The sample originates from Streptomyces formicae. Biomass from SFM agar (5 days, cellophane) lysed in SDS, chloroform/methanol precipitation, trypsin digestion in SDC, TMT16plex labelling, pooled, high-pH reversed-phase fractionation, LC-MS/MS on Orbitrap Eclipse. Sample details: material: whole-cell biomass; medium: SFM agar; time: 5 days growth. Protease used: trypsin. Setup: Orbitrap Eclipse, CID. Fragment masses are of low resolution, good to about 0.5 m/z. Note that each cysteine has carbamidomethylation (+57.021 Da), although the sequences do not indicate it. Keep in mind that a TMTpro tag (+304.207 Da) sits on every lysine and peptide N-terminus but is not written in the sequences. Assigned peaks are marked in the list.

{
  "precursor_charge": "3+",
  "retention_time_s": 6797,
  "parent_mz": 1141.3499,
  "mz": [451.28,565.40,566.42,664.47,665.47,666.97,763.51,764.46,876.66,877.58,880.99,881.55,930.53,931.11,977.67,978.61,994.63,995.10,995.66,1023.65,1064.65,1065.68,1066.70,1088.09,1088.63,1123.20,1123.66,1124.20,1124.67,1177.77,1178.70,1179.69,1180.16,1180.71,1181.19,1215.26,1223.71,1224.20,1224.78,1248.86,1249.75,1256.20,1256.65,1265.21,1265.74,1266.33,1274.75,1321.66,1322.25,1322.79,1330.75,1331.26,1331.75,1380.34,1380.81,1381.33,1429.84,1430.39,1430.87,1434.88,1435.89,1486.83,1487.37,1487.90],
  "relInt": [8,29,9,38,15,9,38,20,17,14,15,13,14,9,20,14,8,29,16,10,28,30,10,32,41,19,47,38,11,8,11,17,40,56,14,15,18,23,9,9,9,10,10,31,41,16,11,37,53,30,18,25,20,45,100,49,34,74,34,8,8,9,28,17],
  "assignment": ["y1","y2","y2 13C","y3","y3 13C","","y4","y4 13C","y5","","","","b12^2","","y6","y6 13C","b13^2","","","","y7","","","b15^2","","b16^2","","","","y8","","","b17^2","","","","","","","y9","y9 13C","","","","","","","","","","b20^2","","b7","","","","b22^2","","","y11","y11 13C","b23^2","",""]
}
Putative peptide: ASKPLLIIAEDVEGEALSTLVVNK (firm)
Mods: only the fixed ones
Molecular formula: C136[13C]21H268N30[15N]6O46
Calculated mass: 3421.0265 Da
Precursor mass error: +0.4 ppm
Matched intensity: 31%
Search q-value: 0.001
Taxon: Streptomyces formicae
Measured neutral mass: 3421.028 Da
Residues the ladder does not order: A1-I7, I8-V12, G14-E15